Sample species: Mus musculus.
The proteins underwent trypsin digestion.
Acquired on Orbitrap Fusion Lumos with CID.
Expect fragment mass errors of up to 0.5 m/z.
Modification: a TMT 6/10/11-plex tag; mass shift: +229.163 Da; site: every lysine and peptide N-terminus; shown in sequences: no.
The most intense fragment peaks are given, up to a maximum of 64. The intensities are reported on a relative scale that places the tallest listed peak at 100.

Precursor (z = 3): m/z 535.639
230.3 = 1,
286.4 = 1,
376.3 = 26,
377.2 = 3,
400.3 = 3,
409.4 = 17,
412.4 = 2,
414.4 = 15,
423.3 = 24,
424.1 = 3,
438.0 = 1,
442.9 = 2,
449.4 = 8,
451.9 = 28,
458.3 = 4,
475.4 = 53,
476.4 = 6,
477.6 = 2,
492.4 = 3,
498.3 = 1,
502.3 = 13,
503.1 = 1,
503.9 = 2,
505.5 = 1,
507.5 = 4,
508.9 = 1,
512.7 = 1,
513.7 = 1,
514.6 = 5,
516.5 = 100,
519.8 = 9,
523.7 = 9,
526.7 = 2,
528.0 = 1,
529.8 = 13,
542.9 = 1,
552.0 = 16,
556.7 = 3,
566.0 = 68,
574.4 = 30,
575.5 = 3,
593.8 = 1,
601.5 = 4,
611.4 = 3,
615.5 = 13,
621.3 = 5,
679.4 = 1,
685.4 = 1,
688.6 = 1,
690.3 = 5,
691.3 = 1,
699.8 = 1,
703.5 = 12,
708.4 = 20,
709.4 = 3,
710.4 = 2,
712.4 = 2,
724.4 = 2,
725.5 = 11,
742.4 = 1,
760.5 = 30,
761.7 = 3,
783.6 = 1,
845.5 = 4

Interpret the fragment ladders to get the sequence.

The neutral mass calculated from the precursor m/z 535.639 and charge 3+ is 1603.895 Da.

y series read C-terminus first; origin at water plus a proton (19.018):
y1 376.3: +357.3 = K(+229.16)
y2 475.4: +99.1 = V
y3 574.4: +99.0 = V
y4 703.5: +129.1 = E
y5 760.5: +57.0 = G
Going from the last y ion to the whole peptide (MH+): 844.4 = an unassigned stretch

b fragments, read from the N-terminus, starting with one proton (1.007):
b? 621.3: +620.3 = an unassigned stretch
b? 708.4: +87.1 = S
b? 845.5: +137.1 = H

Combined: <gap 620.3>SHGEVVK. These steps give only the mass of each gap.

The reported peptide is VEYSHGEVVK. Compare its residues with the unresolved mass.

- [TMT6plex]-VEY: calculated 620.337, observed 620.3
The peptide's calculated mass is 1603.898 Da.

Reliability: confident
Ion assignments:
516.5: b7^2
566.0: b8^2
475.4: y2
574.4: y3
760.5: y5
451.9: b6^2
376.3: y1
423.3: b5^2
708.4: b4
414.4: b5-H2O^2
529.8: parent-H2O^3
615.5: b9^2
703.5: y4
449.4: y6^2
476.4: y2 isotope
621.3: b3
845.5: b5
761.7: y5 isotope
575.5: y3 isotope
709.4: b4 isotope
377.2: y1 isotope
442.9: b6-H2O^2